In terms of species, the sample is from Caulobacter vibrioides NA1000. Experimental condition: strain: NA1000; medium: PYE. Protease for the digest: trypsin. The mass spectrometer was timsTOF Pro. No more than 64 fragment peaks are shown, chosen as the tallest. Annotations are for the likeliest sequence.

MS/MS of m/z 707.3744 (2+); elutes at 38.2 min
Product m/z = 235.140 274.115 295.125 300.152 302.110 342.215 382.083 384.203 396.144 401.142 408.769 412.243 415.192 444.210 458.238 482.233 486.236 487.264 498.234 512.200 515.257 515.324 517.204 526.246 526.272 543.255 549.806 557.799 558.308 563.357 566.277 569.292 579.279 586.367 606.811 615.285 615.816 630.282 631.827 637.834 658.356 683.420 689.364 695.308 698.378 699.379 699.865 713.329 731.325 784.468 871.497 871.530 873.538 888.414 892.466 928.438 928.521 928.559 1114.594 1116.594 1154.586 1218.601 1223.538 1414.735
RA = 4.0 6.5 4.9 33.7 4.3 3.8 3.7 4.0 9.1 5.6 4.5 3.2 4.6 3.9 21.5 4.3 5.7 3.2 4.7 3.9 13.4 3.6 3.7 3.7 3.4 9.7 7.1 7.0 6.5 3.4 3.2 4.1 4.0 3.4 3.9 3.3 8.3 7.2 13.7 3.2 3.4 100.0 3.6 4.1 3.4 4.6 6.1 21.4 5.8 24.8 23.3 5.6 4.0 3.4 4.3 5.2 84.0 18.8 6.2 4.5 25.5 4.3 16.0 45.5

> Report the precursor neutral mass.
First m/z − 1.00728, then × 2: 1412.734 Da.

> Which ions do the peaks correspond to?
515.324 → y5
586.367 → y6
683.420 → y7
342.215 → y7 2+
784.468 → y8
871.497 → y9
928.521 → y10
1114.594 → y11
557.799 → y11 2+
300.152 → b3
486.236 → b4
543.255 → b5
630.282 → b6
731.325 → b7
606.811 → y12-NH3 2+
713.329 → b7-H2O
458.238 → a4
515.257 → a5
698.378 → precursor-H2O 2+

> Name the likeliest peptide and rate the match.
LADWGSTPAGALVR
Certainty: 99%

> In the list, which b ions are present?
b3, b4, b5, b6 and b7.

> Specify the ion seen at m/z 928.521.
Ion y10 is the peak at m/z 928.521: the last 10 residues (GSTPAGALVR), charge 1+.

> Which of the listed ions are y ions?
y5, y6, y7, y8, y9, y10 and y11.